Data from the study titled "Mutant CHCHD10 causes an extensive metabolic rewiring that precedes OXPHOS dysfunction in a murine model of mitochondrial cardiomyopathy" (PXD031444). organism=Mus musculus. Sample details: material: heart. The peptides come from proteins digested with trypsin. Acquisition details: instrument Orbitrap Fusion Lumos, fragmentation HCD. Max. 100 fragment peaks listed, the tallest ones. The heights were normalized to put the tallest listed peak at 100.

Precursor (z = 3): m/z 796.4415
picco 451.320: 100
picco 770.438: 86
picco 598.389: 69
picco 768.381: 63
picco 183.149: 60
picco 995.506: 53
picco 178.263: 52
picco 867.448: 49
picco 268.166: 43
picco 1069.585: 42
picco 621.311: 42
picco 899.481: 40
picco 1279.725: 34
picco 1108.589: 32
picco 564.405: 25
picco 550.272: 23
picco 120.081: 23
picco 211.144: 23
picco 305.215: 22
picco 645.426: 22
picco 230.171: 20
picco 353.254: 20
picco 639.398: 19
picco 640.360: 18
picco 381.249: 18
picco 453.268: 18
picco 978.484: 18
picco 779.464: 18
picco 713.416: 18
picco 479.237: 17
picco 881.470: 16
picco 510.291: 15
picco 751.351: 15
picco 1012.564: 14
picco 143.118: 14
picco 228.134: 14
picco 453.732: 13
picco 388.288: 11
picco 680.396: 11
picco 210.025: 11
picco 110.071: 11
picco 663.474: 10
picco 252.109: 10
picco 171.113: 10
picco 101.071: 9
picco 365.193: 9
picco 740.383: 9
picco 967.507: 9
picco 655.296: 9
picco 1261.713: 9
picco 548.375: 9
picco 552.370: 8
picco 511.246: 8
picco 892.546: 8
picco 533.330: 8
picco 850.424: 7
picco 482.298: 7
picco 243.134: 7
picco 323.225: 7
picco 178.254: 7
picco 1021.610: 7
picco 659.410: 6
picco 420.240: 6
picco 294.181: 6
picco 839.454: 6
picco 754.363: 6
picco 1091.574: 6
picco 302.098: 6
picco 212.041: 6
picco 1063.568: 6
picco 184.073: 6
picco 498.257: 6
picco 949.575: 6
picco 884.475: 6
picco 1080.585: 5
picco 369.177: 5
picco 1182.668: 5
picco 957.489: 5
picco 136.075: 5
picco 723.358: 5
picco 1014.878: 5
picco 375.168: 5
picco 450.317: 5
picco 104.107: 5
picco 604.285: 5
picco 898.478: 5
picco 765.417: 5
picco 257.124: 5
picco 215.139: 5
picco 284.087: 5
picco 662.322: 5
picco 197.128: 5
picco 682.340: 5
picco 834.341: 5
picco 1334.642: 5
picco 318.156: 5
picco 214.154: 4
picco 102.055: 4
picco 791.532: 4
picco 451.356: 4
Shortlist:
- LNHNAAFVQIPIGLEGDFK(+304.21) - confident
PTMs: a TMTpro tag on K19
Molecular formula: C104[13C]7H172N26[15N]2O30
Monoisotopic mass: 2386.2970 Da
Precursor mass error: +2.4 ppm
Matched intensity: 71%
Cleavages seen: 17 of 18
Protein match: Elongation factor G, mitochondrial (Gfm1, Q8K0D5)
Species: Mus musculus
Observed mass: 2386.303 Da
Explained peaks: 451.32 = y1+ | 598.39 = y2+ | 713.42 = y3+ | 770.44 = y4+ | 899.48 = y5+ | 1012.56 = y6+ | 1069.59 = y7+ | 1182.67 = y8+ | 1279.73 = y9+ | 640.36 = y9++ | 1080.59 = y17++ | 228.13 = b2+ | 365.19 = b3+ | 479.24 = b4+ | 550.27 = b5+ | 621.31 = b6+ | 768.38 = b7+ | 867.45 = b8+ | 995.51 = b9+ | 498.26 = b9++ | 1108.59 = b10+ | 881.47 = y5-H2O+ | 1261.71 = y9-H2O+ | 604.29 = b6-NH3+ | 751.35 = b7-NH3+ | 850.42 = b8-NH3+ | 978.48 = b9-NH3+ | 1091.57 = b10-NH3+ | 740.38 = a7+ | 839.45 = a8+ | 967.51 = a9+ | 143.12 = int. IG-CO | 171.11 = int. IG | 183.15 = int. IP-CO | 211.14 = int. IP | 215.14 = int. LE-CO | 243.13 = int. LE | 252.11 = int. NH | 257.12 = int. NAA | 268.17 = int. PIG | 284.09 = int. EGD-H2O | 302.10 = int. EGD | 381.25 = int. IPIG | 510.29 = int. PIGLE | 101.07 = imm Q | 102.06 = imm E | 110.07 = imm H | 120.08 = imm F | 305.22 = tag ion